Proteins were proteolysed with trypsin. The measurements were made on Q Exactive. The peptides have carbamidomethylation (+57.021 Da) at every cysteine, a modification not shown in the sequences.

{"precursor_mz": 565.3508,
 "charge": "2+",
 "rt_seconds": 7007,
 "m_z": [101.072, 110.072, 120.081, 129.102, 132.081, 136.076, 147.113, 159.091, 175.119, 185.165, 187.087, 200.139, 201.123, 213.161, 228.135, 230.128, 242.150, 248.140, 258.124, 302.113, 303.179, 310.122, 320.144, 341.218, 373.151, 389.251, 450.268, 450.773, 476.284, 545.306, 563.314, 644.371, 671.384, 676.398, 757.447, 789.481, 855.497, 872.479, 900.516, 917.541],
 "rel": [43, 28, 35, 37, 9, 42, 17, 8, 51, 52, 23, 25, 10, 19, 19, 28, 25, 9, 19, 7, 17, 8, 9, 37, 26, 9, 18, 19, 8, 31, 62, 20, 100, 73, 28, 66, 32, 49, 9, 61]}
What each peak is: y1 = 175.119, y3 = 389.251, y4 = 476.284, y5 = 563.314, y6 = 676.398, y7 = 789.481, y8 = 917.541, b2 = 213.161, b3 = 341.218, y5-H2O = 545.306, y8-NH3 = 900.516, y8-H2O²⁺ = 450.268, a2 = 185.165, int IS = 201.123, int LQ = 242.150, immonium Q = 101.072, y8-H2O²⁺ iso1 = 450.773
Proposed peptide: VLQLISSTLR
Confidence: firm, 99%
Chemical formula: C50H92N14O15
Monoisotopic mass: 1128.6867 Da
Mass error: +0.3 ppm
Intensity explained: 50%
Bond coverage: 7 of 9
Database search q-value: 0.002
Precursor neutral mass: 1128.687 Da
Residues whose order the peaks leave open: V1-L2, T8-L9